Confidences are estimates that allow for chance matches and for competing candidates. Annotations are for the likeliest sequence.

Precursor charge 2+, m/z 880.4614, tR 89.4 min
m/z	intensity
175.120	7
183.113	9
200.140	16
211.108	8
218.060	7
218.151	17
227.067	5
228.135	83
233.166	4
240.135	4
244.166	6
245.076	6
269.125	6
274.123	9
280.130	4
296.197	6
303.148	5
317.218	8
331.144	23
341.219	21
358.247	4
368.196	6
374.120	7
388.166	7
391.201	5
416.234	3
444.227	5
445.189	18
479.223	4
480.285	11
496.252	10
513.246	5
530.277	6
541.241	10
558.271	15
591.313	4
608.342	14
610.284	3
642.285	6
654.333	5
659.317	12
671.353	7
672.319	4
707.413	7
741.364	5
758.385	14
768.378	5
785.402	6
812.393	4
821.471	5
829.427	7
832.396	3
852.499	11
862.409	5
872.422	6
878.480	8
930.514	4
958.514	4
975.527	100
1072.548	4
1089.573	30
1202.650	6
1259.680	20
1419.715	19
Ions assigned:
  218.151 y2 +AK
  317.218 y3 +V
  480.285 y4 +Y
  608.342 y5 +Q
  707.413 y6 +V
  878.480 y8 +GN
  975.527 y9 +P
  1089.573 y10 +N
  1202.650 y11 +L
  1259.680 y12 +G
  1419.715 y13 +C[+57.0215]
  228.135 b2 +IN
  341.219 b3 +I
  558.271 b5 +C[+57.0215]G
  671.353 b6 +L
  785.402 b7 +N
  591.313 y5-NH3
  958.514 y9-NH3
  1072.548 y10-NH3
  758.385 y14-NH3(2+)
  211.108 b2-NH3
  541.241 b5-NH3
  654.333 b6-NH3
  768.378 b7-NH3
  200.140 a2
  530.277 a5
  218.060 internal C[+57.0215]G
  269.125 internal NPG
  274.123 internal IC[+57.0215]
  331.144 internal IC[+57.0215]G
  368.196 internal PGNV
  388.166 internal NIC[+57.0215]
  391.201 internal VQY
  444.227 internal IC[+57.0215]GL
  445.189 internal NIC[+57.0215]G
  496.252 internal PGNVQ
  659.317 internal PGNVQY
Matches:
#1 INIC[+57.0215]GLNPGNVQYVAK, probability 99%
Molecular formula: C77H126N22O23S | Precursor error: -0.3 ppm | Share of listed intensity explained: 80% | Bond coverage: 12 of 15 | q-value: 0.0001 | Protein's organism: Bombyx mori | Measured neutral mass: 1758.908 Da | Order taken from the database: I1-N2, G9-N10, A15-K16

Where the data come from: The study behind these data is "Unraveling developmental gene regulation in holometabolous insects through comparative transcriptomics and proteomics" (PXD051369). The sample is from Bombyx mori. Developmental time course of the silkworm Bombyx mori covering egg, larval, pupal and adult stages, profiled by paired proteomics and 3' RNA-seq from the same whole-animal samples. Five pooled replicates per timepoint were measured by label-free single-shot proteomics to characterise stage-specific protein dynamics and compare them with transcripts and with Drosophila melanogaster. Proteins were cut into peptides with trypsin. Instrument used: Orbitrap Exploris 480. Fragmentation used: HCD.